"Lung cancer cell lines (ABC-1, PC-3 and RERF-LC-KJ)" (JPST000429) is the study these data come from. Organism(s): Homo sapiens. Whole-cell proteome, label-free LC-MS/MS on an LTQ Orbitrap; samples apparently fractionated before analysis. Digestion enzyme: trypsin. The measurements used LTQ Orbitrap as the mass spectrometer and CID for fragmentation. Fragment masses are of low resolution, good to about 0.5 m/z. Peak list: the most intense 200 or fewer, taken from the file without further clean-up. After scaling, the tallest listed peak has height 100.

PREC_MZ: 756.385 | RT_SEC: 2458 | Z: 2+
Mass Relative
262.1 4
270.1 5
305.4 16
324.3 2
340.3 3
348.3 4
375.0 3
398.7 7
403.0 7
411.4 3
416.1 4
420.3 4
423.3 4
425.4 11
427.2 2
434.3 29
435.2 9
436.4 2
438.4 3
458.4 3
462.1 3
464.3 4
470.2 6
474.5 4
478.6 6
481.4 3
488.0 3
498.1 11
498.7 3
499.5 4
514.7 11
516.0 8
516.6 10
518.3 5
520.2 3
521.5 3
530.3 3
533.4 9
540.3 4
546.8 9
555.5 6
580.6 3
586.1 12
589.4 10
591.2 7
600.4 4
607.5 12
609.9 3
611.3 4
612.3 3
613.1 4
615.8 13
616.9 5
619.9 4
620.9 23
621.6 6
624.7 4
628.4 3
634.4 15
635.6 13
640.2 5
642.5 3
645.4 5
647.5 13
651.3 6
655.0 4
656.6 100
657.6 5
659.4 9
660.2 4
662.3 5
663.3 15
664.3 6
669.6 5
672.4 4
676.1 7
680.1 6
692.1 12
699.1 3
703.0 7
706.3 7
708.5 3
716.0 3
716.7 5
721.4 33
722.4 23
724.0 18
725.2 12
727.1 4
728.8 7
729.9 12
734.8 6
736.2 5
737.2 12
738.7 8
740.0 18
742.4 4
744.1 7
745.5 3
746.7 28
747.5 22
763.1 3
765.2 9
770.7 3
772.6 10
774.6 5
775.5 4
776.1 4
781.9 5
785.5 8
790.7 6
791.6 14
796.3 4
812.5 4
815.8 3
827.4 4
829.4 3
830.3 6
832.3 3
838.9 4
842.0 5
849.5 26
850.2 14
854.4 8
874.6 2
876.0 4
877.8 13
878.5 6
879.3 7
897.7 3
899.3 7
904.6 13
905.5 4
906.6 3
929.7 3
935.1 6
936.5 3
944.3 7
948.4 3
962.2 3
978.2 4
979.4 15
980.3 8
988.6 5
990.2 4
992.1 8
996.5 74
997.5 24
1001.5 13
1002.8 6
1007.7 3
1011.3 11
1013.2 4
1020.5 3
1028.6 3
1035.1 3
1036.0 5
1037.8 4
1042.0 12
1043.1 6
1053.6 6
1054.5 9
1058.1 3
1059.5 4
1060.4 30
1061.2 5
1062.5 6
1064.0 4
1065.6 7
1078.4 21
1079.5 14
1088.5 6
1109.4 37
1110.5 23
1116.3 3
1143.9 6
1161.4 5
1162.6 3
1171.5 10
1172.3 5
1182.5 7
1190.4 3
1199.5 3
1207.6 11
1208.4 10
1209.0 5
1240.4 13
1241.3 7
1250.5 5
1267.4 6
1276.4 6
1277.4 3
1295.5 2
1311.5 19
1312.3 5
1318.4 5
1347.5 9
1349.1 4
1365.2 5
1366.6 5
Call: TVAMLM(+15.99)QSTVESAK (prob. 0.99)
Mods: oxidation on M6
Chemical formula: C62H110N16O23S2
Calculated mass: 1510.7371 Da
Backbone bonds with an ion: 10 of 13
Protein's organism: Homo sapiens
Measured neutral mass: 1510.755 Da
Assignments:
y3: 305.4
y4: 434.3
y5: 533.4
y6: 634.4
y7: 721.4
y8: 849.5
y8 2+: 425.4
y9: 996.5
y10: 1109.4
y11: 1240.4
y11 2+: 620.9
y12: 1311.5
y12 2+: 656.6
b6: 663.3
b7: 791.6
b8: 878.5
b9: 979.4
b10: 1078.4
b11: 1207.6
b10-H2O: 1060.4
b13-H2O: 1347.5
y4 13C: 435.2
b6 13C: 664.3
b9 13C: 980.3
y9 13C: 997.5
b10-H2O 13C: 1061.2
b10 13C: 1079.5
y10 13C: 1110.5
y11 13C: 1241.3
y12 13C: 1312.3